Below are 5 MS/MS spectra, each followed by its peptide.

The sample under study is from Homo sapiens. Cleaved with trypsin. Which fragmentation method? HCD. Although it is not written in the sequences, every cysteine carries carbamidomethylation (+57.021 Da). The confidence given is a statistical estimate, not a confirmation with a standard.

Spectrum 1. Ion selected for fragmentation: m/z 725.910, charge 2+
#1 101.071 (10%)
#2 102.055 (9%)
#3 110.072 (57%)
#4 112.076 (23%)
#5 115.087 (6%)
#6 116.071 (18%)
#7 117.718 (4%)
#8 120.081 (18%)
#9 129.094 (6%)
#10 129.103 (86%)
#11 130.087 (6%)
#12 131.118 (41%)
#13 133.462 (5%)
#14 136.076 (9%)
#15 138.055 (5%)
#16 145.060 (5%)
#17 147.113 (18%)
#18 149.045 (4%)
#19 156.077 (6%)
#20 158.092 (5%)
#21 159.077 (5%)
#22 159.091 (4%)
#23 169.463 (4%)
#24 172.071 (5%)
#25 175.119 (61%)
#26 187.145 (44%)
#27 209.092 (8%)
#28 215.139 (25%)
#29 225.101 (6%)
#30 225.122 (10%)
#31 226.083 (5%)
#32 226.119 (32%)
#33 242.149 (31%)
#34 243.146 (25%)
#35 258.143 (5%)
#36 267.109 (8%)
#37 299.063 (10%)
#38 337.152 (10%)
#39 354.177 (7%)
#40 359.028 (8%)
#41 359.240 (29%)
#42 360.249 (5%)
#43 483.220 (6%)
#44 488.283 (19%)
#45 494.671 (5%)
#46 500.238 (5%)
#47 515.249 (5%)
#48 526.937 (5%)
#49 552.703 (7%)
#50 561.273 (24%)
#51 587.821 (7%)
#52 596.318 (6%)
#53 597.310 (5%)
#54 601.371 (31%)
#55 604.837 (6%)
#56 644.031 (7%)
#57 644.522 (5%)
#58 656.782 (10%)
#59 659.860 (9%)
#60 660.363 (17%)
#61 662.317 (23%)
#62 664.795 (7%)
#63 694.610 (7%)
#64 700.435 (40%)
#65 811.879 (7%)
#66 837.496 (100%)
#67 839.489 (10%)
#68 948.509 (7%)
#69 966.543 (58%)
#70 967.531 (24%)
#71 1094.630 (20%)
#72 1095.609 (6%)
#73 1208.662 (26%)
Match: LQNKEHVIEALR picked at isotope +1
Conf.: 90%
Competing matches: -
Modified residues: none
Elemental formula: C63H108N20O19
Organism: Homo sapiens
Fragment annotation: {"101.071": "immonium Q", "102.055": "immonium E", "110.072": "immonium H", "158.092": "y(1)-NH3", "175.119": "y(1)", "225.122": "b(2)-NH3", "242.149": "b(2)", "243.146": "int. NK", "258.143": "int. KE", "267.109": "int. EH", "359.240": "y(3)", "488.283": "y(4)", "601.371": "y(5)", "604.837": "y(10)²⁺", "659.860": "y(11)-H2O²⁺", "660.363": "y(11)-NH3²⁺", "700.435": "y(6)", "837.496": "y(7)", "966.543": "y(8)", "1094.630": "y(9)", "1208.662": "y(10)"}

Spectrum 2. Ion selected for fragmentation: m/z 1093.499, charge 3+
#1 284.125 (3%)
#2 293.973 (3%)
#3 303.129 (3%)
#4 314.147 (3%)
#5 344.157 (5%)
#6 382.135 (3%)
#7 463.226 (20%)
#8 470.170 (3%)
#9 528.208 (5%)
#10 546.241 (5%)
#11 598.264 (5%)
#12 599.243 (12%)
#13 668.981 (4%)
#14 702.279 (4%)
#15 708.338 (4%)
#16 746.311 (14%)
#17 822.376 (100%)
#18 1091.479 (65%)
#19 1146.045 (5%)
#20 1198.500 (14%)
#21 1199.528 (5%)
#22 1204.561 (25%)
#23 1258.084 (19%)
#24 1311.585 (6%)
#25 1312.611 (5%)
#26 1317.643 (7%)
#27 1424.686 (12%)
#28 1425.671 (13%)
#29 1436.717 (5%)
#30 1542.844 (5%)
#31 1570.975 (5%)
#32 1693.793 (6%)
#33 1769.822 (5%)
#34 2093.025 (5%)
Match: SNTGGQAFPQCVFDHWQILPGDPFDNSSR picked at isotope +1
Conf.: 90%
Competing matches: -
Modified residues: only the fixed ones
Elemental formula: C144H205N41O46S
Organism: Homo sapiens
Fragment annotation: {"303.129": "b(3)", "314.147": "int. GGQA", "344.157": "int. TGGQ", "463.226": "y(4)", "528.208": "b(6)-NH3", "546.241": "y(10)²⁺", "598.264": "b(7)-H2O", "599.243": "b(7)-NH3", "746.311": "b(8)-NH3", "822.376": "y(7)", "1091.479": "y(10)", "1204.561": "y(11)", "1258.084": "y(21)²⁺", "1317.643": "y(12)"}

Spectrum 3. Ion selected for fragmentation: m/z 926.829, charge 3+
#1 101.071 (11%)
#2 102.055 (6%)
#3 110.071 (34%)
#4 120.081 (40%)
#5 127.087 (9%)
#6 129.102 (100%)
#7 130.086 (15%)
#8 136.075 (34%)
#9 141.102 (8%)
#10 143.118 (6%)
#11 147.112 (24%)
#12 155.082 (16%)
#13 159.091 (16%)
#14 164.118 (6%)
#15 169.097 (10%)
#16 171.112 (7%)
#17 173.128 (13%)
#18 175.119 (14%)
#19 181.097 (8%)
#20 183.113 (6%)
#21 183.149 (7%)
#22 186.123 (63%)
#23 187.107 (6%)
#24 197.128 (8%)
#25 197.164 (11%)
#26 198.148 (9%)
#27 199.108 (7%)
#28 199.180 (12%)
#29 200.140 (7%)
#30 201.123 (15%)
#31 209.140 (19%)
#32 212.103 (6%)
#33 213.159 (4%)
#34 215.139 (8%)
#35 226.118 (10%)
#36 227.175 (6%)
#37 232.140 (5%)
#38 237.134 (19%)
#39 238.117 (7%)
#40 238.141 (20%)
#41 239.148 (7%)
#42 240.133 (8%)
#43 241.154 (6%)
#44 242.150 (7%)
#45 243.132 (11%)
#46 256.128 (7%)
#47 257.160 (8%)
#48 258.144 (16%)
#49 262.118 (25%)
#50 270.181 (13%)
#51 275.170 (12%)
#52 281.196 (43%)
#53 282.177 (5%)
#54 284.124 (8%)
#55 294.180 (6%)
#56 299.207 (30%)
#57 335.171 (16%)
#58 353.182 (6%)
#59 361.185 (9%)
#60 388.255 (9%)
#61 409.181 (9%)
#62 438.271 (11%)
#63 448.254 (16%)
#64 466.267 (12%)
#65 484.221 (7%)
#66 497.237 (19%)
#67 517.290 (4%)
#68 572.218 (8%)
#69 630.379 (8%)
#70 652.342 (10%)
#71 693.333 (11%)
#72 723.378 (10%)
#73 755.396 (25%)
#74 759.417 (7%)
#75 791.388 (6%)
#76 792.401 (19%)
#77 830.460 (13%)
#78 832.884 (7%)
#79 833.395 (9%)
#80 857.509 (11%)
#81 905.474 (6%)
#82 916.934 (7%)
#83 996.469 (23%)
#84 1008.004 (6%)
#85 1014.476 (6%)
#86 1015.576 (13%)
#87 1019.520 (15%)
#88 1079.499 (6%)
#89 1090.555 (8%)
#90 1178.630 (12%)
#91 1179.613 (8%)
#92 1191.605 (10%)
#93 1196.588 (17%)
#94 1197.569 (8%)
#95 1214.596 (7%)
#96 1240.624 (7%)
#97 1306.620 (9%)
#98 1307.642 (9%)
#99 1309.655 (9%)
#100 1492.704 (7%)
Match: GKLPGPTLWASYSLEYGKAELEIQK
Conf.: 99%
Competing matches: -
Modified residues: none
Elemental formula: C129H200N30O38
Organism: Homo sapiens
Fragment annotation: {"101.071": "immonium Q", "102.055": "immonium E", "129.102": "y(1)-H2O", "130.086": "y(1)-NH3", "136.075": "immonium Y", "141.102": "b(3)-H2O²⁺", "147.112": "y(1)", "159.091": "immonium W", "169.097": "b(2)-NH3", "186.123": "b(2)", "238.117": "int. GPT-H2O", "256.128": "int. GPT", "257.160": "y(2)-H2O", "258.144": "y(2)-NH3", "275.170": "y(2)", "281.196": "b(3)-H2O", "282.177": "b(3)-NH3", "299.207": "b(3)", "353.182": "int. PGPT", "388.255": "y(3)", "466.267": "int. PGPTL", "517.290": "y(4)", "630.379": "y(5)", "652.342": "int. PGPTLW", "759.417": "y(6)", "792.401": "b(15)-NH3²⁺", "830.460": "y(7)", "1008.004": "y(17)²⁺", "1015.576": "y(9)", "1178.630": "y(10)", "1240.624": "y(22)²⁺"}

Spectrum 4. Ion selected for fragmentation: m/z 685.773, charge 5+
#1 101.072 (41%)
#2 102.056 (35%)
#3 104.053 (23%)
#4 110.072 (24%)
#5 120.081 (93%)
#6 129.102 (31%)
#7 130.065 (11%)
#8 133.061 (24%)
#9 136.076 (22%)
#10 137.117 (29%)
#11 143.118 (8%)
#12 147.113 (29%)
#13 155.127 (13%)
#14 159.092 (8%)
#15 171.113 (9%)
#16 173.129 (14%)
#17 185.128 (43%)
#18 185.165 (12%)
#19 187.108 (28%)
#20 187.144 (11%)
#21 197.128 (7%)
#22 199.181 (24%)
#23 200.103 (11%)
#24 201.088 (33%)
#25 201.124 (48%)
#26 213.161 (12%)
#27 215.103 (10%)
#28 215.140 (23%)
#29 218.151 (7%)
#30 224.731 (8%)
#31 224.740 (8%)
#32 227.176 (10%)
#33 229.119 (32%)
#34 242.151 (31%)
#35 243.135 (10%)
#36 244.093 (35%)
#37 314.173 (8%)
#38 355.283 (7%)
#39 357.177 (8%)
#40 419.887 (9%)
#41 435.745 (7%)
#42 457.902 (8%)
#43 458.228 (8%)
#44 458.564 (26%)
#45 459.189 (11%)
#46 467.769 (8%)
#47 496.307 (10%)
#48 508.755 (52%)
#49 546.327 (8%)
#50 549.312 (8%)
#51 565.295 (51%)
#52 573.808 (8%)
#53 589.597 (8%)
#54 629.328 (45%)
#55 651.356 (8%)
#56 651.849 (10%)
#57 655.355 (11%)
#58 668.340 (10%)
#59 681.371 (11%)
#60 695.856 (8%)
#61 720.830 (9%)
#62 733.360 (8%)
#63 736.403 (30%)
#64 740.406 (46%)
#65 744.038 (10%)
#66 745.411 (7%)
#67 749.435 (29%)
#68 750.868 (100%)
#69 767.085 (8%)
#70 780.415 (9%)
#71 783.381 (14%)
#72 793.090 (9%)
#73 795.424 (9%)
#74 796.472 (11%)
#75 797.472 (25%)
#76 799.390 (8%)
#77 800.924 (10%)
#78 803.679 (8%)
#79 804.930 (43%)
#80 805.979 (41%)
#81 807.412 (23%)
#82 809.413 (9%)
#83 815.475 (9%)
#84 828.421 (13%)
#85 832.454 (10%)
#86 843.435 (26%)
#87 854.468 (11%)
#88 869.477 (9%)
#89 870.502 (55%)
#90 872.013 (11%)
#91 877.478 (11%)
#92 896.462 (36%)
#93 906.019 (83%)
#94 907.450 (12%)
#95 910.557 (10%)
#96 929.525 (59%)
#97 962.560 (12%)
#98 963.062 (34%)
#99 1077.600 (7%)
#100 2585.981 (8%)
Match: RKLDGETTDLQDQIAELQAQIDELKLQLAK picked at isotope +1
Conf.: 90%
Competing matches: -
Modified residues: none
Elemental formula: C147H251N41O52
Organism: Homo sapiens
Fragment annotation: {"101.072": "immonium Q", "102.056": "immonium E", "129.102": "y(1)-H2O", "147.113": "y(1)", "201.124": "y(2)-NH3", "218.151": "y(2)", "314.173": "int. IAE", "357.177": "int. DLQ", "419.887": "b(11)³⁺", "458.228": "b(12)³⁺", "458.564": "b(12)³⁺ 13C", "508.755": "b(9)²⁺", "565.295": "b(10)²⁺", "629.328": "b(11)²⁺", "681.371": "b(6)-H2O", "749.435": "y(13)²⁺", "750.868": "b(13)²⁺", "797.472": "y(14)-NH3²⁺", "805.979": "y(14)²⁺", "807.412": "b(14)²⁺", "870.502": "y(15)²⁺", "906.019": "y(16)²⁺", "907.450": "b(16)²⁺", "962.560": "y(17)²⁺", "963.062": "y(17)²⁺ 13C"}

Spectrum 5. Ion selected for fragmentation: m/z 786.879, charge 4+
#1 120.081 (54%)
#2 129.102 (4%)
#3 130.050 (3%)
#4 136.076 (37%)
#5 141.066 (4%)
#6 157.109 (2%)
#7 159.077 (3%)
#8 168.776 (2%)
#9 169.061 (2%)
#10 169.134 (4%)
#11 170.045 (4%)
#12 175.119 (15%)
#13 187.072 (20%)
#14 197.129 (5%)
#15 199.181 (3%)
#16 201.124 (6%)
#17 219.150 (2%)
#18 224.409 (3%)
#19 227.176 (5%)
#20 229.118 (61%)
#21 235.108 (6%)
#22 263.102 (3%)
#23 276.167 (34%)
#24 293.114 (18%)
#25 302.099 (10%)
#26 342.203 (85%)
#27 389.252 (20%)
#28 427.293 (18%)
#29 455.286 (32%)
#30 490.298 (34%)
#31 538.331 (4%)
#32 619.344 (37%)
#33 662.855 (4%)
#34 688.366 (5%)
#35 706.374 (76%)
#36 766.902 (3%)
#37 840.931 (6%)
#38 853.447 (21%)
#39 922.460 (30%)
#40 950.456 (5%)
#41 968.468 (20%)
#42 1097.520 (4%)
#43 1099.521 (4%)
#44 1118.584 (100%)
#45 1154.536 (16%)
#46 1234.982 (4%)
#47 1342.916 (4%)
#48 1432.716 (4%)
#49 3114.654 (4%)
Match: ALSSQHQARIEIESFYEGEDFSETLTR picked at isotope +1
Conf.: 90%
Competing matches: -
Modified residues: none
Elemental formula: C136H207N37O49
Organism: Homo sapiens
Fragment annotation: {"120.081": "immonium F", "136.076": "immonium Y", "157.109": "y(1)-H2O", "159.077": "int. EG-CO", "169.061": "int. EG-H2O", "175.119": "y(1)", "187.072": "int. EG", "201.124": "int. LS", "235.108": "int. SF", "263.102": "int. DF", "276.167": "y(2)", "293.114": "int. YE", "302.099": "int. GED", "389.252": "y(3)", "490.298": "y(4)", "619.344": "y(5)", "688.366": "y(6)-H2O", "706.374": "y(6)", "766.902": "b(14)-H2O²⁺", "840.931": "b(15)-NH3²⁺", "853.447": "y(7)", "922.460": "b(16)-NH3²⁺", "950.456": "y(8)-H2O", "968.468": "y(8)", "1097.520": "y(9)", "1154.536": "y(10)"}